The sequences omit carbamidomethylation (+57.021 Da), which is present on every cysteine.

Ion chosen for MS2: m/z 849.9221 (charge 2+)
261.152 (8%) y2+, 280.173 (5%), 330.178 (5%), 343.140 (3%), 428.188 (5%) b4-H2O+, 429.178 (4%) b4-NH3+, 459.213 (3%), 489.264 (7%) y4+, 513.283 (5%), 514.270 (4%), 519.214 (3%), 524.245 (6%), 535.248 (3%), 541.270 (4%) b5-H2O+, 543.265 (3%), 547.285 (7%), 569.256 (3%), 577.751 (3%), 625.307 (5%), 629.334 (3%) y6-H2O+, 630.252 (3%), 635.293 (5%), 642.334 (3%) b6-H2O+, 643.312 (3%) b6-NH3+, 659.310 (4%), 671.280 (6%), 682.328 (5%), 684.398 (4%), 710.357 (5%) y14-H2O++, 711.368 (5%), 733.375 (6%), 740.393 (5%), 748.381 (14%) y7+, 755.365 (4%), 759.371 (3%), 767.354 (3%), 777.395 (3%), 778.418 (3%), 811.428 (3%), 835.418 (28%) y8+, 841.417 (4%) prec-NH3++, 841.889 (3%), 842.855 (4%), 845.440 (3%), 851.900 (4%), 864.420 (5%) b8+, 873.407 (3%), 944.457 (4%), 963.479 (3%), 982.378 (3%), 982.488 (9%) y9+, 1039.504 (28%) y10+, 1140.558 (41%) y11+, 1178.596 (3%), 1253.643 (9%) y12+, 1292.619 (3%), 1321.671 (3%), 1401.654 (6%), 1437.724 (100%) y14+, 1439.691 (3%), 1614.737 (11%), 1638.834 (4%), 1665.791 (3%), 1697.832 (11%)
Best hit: FNPSITGFSTGTLDNK
Assignment confidence: 99%
Close rivals: none
Chemical formula: C75H115N19O26
Monoisotopic mass: 1697.8261 Da
Precursor mass error: +2.1 ppm
Explained intensity: 59%
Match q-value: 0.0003
Protein match: Phospholipase B1, membrane-associated (Plb1, Q3TTY0)
Protein's organism: Mus musculus

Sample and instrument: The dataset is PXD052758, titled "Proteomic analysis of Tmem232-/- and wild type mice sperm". The sample was taken from Mus musculus. Sample details: material: sperm from caudal epididymis; time: 8 weeks old; multiplexed genotypes: Tmem232 knockout and wild type. The sample was digested using trypsin. What were the spectra measured on? timsTOF Pro. These are deconvoluted peaks, so an ion of higher charge, the precursor included, can appear at its 1+ m/z.